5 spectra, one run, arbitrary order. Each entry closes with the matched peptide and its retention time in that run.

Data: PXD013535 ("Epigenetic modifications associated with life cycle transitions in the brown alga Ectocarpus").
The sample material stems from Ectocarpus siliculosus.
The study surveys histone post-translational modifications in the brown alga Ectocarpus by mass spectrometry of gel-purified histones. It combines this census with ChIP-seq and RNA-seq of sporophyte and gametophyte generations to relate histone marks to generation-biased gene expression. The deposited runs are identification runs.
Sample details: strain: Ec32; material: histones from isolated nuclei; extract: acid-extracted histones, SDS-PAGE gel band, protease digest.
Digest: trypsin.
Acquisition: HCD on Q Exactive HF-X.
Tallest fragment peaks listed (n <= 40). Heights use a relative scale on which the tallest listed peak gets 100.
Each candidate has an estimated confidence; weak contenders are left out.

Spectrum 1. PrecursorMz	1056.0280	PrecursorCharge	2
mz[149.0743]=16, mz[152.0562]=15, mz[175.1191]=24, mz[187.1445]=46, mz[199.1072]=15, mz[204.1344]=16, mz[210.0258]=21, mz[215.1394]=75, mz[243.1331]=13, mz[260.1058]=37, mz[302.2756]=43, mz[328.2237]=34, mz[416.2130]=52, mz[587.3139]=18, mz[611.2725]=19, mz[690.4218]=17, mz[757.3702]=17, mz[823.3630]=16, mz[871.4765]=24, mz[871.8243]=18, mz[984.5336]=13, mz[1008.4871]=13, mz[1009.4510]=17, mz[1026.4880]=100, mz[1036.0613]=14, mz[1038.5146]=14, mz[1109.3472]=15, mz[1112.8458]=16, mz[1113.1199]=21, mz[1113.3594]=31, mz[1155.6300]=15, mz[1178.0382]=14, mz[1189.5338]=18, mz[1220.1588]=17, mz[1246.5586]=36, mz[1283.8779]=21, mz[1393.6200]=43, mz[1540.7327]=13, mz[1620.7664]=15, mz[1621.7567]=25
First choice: TLLYGGIFGYPGDINNPN[Deamidated]GK [strong]
Labelled peaks:
- 204.1344: y(2)+
- 416.2130: y(4)+
- 757.3702: y(7)+
- 1026.4880: y(10)+
- 1189.5338: y(11)+
- 1246.5586: y(12)+
- 1393.6200: y(13)+
- 1620.7664: y(16)+
- 215.1394: b(2)+
- 328.2237: b(3)+
- 1008.4871: y(10)-H2O+
- 1009.4510: y(10)-NH3+
- 587.3139: b(6)-H2O+
- 187.1445: a(2)+
- 1621.7567: y(16)+ isotope
Recorded at 87.9 min

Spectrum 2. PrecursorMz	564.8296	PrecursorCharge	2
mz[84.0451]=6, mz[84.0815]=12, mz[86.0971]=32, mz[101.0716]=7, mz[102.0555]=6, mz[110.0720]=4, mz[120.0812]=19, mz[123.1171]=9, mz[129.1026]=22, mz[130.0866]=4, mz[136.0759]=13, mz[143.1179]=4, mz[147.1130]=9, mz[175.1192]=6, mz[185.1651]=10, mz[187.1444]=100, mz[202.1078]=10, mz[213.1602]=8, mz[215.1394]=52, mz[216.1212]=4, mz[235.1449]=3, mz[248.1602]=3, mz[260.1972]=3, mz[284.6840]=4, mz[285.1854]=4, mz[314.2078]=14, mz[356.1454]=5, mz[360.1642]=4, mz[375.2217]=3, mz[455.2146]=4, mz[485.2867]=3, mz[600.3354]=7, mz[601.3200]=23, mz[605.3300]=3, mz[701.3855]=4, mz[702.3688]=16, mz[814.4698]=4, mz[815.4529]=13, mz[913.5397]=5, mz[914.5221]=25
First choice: TIVLTPEQ[Deamidated]VK [strong]
Labelled peaks:
- 147.1130: y(1)+
- 375.2217: y(3)+
- 601.3200: y(5)+
- 702.3688: y(6)+
- 815.4529: y(7)+
- 914.5221: y(8)+
- 215.1394: b(2)+
- 314.2078: b(3)+
- 129.1026: y(1)-H2O+
- 130.0866: y(1)-NH3+
- 187.1444: a(2)+
- 185.1651: internal IV-CO
- 213.1602: internal IV
- 356.1454: internal PEQ[Deamidated]
- 455.2146: internal PEQ[Deamidated]V
- 84.0451: imm. E-H2O
- 84.0815: imm. K-NH3
- 86.0971: imm. L/I
- 102.0555: imm. E
Recorded at 51.3 min

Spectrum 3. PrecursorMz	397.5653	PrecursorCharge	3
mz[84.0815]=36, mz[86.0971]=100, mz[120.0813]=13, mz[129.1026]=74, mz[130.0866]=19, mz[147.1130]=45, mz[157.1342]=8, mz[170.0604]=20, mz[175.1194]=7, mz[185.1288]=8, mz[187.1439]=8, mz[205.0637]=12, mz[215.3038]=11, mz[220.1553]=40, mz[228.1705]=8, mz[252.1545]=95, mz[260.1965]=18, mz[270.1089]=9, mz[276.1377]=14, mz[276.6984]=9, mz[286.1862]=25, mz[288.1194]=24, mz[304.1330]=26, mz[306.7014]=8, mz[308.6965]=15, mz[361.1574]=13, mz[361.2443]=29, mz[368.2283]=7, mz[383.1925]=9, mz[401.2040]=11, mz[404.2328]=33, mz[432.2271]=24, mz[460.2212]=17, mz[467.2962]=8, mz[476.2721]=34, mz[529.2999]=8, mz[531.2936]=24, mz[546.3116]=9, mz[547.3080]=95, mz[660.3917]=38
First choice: VKM[Oxidation]GVLADTLK [very strong]
Labelled peaks:
- 147.1130: y(1)+
- 260.1965: y(2)+
- 361.2443: y(3)+
- 476.2721: y(4)+
- 547.3080: y(5)+
- 660.3917: y(6)+
- 546.3116: y(10)++
- 228.1705: b(2)+
- 432.2271: b(4)+
- 531.2936: b(5)+
- 129.1026: y(1)-H2O+
- 130.0866: y(1)-NH3+
- 529.2999: y(5)-H2O+
- 368.2283: b(4)-CH4SO+
- 467.2962: b(5)-CH4SO+
- 404.2328: a(4)+
- 157.1342: internal LA-CO
- 185.1288: internal LA
- 205.0637: internal M[Oxidation]G
- 270.1089: internal ADT-H2O
- 276.1377: internal KM[Oxidation]
- 288.1194: internal ADT
- 304.1330: internal M[Oxidation]GV
- 401.2040: internal LADT
- 84.0815: imm. K-NH3
- 86.0971: imm. L/I
Recorded at 34.3 min

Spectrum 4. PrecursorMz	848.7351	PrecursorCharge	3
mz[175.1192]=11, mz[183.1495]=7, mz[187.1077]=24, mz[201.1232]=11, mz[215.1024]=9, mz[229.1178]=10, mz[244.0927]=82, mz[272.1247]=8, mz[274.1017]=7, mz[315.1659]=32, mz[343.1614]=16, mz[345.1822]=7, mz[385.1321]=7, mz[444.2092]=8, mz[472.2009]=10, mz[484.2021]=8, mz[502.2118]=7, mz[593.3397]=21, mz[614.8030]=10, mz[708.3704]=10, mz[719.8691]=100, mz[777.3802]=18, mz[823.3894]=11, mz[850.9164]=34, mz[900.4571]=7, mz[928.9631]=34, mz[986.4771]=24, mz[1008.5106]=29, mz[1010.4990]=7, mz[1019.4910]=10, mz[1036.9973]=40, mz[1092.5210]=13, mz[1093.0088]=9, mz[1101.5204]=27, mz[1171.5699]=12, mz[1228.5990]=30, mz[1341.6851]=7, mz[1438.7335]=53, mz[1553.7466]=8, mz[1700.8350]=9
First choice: GADVETDGVFDPLGYGKDDASLFR [very strong]
Labelled peaks:
- 175.1192: y(1)+
- 593.3397: y(5)+
- 708.3704: y(6)+
- 823.3894: y(7)+
- 1008.5106: y(9)+
- 1171.5699: y(10)+
- 1228.5990: y(11)+
- 614.8030: y(11)++
- 1341.6851: y(12)+
- 1438.7335: y(13)+
- 719.8691: y(13)++
- 1553.7466: y(14)+
- 777.3802: y(14)++
- 1700.8350: y(15)+
- 850.9164: y(15)++
- 900.4571: y(16)++
- 928.9631: y(17)++
- 986.4771: y(18)++
- 1036.9973: y(19)++
- 1101.5204: y(20)++
- 244.0927: b(3)+
- 343.1614: b(4)+
- 472.2009: b(5)+
- 1092.5210: y(20)-H2O++
- 1093.0088: y(20)-NH3++
- 315.1659: a(4)+
- 444.2092: a(5)+
- 187.1077: internal DV-CO
- 201.1232: internal SL
- 215.1024: internal DV
- 229.1178: internal VE
- 272.1247: internal DGV
- 274.1017: internal TDG
Recorded at 83.3 min

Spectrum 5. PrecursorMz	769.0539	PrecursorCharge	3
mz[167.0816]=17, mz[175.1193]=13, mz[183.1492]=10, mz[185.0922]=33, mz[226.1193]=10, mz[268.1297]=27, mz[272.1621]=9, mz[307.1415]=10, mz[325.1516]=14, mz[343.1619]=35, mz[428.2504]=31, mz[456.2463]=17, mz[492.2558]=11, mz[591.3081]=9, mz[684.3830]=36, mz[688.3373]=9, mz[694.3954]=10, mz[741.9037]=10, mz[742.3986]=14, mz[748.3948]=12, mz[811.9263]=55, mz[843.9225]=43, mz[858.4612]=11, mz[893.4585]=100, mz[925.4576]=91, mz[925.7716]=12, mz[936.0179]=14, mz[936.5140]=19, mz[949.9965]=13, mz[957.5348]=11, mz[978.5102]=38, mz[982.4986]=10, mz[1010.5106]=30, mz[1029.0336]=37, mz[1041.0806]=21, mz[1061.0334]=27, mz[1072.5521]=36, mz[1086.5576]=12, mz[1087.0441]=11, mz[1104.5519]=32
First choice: PSTGIYGM[Oxidation]DFFVVLNRPGYR [very strong]
Labelled peaks:
- 175.1193: y(1)+
- 492.2558: y(4)+
- 684.3830: y(11)++
- 741.9037: y(12)++
- 843.9225: y(14)++
- 925.4576: y(15)++
- 1010.5106: y(17)++
- 1061.0334: y(18)++
- 1104.5519: y(19)++
- 185.0922: b(2)+
- 343.1619: b(4)+
- 456.2463: b(5)+
- 858.4612: y(7)-NH3+
- 957.5348: y(8)-NH3+
- 811.9263: y(14)-CH4SO++
- 893.4585: y(15)-CH4SO++
- 978.5102: y(17)-CH4SO++
- 1029.0336: y(18)-CH4SO++
- 1072.5521: y(19)-CH4SO++
- 167.0816: b(2)-H2O+
- 268.1297: b(3)-H2O+
- 325.1516: b(4)-H2O+
- 428.2504: a(5)+
- 272.1621: internal TGI
- 742.3986: y(12)++ isotope
Recorded at 76.3 min